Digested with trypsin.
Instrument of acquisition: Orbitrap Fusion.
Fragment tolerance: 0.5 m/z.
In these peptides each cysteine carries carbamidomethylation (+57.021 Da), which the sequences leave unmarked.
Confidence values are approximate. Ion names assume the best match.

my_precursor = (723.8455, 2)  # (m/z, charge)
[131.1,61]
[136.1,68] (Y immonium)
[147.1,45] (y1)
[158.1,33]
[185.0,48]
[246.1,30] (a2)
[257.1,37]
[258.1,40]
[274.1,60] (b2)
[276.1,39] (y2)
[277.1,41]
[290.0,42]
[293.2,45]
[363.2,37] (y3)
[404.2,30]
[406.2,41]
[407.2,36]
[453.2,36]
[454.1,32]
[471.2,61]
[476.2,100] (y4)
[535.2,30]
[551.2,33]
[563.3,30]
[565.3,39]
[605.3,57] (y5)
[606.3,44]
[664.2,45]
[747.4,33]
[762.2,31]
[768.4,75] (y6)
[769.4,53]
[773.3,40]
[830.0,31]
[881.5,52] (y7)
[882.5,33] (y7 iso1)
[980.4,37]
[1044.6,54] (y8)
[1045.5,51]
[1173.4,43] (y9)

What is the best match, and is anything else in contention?
LCEYLYELSEK
Conf.: 99%
Could also be: none

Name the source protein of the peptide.
Arginine--tRNA ligase (argS, Q10XL4), residues 528 to 538.

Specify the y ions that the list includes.
y1, y2, y3, y4, y5, y6, y7, y8 and y9.

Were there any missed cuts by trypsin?
No site was missed.